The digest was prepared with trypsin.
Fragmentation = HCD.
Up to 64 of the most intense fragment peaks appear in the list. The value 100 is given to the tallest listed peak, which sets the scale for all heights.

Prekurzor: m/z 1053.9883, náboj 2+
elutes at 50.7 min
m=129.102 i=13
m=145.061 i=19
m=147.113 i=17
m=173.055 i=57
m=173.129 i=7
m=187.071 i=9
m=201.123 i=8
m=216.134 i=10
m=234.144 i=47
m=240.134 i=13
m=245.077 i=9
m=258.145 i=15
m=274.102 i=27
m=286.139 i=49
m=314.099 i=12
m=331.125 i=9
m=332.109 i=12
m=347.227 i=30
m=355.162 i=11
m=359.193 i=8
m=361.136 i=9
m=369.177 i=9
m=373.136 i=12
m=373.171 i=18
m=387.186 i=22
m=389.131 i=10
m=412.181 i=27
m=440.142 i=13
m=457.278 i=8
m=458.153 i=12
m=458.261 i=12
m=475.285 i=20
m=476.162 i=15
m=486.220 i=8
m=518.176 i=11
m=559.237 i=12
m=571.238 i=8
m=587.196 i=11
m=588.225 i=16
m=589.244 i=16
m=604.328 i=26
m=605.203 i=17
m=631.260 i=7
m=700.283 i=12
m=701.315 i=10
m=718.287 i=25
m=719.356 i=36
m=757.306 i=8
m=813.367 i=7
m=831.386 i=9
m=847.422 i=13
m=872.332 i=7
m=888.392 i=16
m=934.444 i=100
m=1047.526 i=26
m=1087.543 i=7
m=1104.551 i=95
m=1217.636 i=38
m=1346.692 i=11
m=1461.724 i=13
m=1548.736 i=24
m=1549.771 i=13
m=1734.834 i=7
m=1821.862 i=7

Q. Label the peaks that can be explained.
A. 129.10 [y1-H2O], 145.06 [a1], 147.11 [y1], 173.06 [b1], 173.13 [internal-LS-CO], 187.07 [internal-GE], 201.12 [internal-LS], 216.13 [y2-H2O], 234.14 [y2], 245.08 [internal-DE], 258.15 [a2], 274.10 [internal-SGE], 286.14 [b2], 314.10 [internal-ESD-H2O], 331.13 [internal-SQD], 332.11 [internal-ESD], 347.23 [y3], 355.16 [b3-H2O], 361.14 [internal-SGES], 373.14 [internal-QDE], 373.17 [b3], 387.19 [internal-LSGE], 389.13 [internal-GESD], 412.18 [b4-H2O], 457.28 [y4-H2O], 458.26 [y4-NH3], 475.29 [y4], 486.22 [internal-DEQL], 559.24 [b5], 604.33 [y5], 719.36 [y6], 847.42 [y7], 872.33 [b8-H2O], 934.44 [y8], 1047.53 [y9], 1104.55 [y10], 1217.64 [y11], 1548.74 [y14]

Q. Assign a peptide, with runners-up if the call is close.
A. (carb)-ELSGESDELGISQDEQLSK (confidence 99%)

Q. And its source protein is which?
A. SH3 domain-containing kinase-binding protein 1 (SH3KBP1, Q96B97), residues 154 to 172.